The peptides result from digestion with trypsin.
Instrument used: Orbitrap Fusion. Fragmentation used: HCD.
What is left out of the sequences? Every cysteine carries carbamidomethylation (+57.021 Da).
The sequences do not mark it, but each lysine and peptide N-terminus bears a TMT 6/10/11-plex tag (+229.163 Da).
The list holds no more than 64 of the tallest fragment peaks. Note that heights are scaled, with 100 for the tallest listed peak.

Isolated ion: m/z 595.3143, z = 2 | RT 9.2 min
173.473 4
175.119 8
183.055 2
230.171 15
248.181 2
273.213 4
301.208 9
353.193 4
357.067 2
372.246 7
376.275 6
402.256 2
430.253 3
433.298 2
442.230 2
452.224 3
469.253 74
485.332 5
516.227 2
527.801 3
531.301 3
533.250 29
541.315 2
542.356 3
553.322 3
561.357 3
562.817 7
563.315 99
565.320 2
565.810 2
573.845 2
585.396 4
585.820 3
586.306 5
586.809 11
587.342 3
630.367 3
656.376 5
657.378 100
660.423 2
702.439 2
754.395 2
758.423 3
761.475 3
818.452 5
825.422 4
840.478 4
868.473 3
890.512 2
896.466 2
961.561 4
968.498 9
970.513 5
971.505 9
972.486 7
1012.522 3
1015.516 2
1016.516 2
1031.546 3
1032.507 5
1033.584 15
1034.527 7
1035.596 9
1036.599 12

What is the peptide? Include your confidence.
#1 AALGDPNM(+15.99)R | 0.99

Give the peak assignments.
175.119 = y1 +R, 533.250 = y4 +PNM(+15.99), 301.208 = b1 +A, 372.246 = b2 +A, 485.332 = b3 +L, 542.356 = b4 +G, 657.378 = b5 +D, 868.473 = b7 +PN, 1015.516 = b8 +M(+15.99), 469.253 = y4-CH4SO, 516.227 = y4-NH3, 825.422 = y8-CH4SO, 273.213 = a1, 840.478 = a7, 563.315 = precursor-CH4SO++, 586.306 = precursor-H2O++, 586.809 = precursor-NH3++, 230.171 = intact tag

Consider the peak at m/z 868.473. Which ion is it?
Assignment for m/z 868.473: b7, i.e. the first 7 residues (AALGDPN), charge 1+.

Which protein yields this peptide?
glutamate--tRNA ligase (CHLRE_11g467547v5, A8JF35), residues 699 to 707.

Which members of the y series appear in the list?
y1 and y4.

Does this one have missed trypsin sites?
There are none.